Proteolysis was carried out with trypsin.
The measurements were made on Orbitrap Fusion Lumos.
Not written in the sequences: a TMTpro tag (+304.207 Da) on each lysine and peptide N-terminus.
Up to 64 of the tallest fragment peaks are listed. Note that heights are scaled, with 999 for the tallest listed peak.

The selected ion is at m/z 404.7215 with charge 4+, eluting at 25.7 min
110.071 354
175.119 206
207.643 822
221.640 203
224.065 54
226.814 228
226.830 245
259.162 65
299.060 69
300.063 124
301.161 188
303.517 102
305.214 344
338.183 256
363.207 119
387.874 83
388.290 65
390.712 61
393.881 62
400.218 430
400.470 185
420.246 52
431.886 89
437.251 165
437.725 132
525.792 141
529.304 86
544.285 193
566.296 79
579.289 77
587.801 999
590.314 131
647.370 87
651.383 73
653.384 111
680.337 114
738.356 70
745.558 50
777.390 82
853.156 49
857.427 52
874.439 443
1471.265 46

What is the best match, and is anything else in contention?
1) HSGRPPNEVYR (firm, 99%)

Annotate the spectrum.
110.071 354 immonium H
175.119 206 y1
207.643 822 none
221.640 203 b1(2+)
224.065 54 none
226.814 228 none
226.830 245 none
259.162 65 none
299.060 69 none
300.063 124 none
301.161 188 SGR internal
303.517 102 none
305.214 344 intact tag
338.183 256 y2
363.207 119 b4-17(2+)
387.874 83 none
388.290 65 none
390.712 61 none
393.881 62 b8(3+)
400.218 430 parent-18(4+)
400.470 185 parent-17(4+)
420.246 52 b5(2+)
431.886 89 none
437.251 165 y3
437.725 132 y7(2+)
525.792 141 b7(2+)
529.304 86 b2
544.285 193 y9(2+)
566.296 79 y4
579.289 77 y10-17(2+)
587.801 999 y10(2+)
590.314 131 b8(2+)
647.370 87 none
651.383 73 none
653.384 111 none
680.337 114 y5
738.356 70 none
745.558 50 none
777.390 82 y6
853.156 49 none
857.427 52 none
874.439 443 y7
1471.265 46 none

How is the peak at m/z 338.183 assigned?
m/z 338.183 is identified as y2, representing the last 2 residues (YR), charge 1+.

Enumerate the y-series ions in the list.
y1, y2, y3, y4, y5, y6, y7, y9 and y10.

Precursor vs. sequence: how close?
Against the calculated m/z of 404.7211, the error is +1.1 ppm.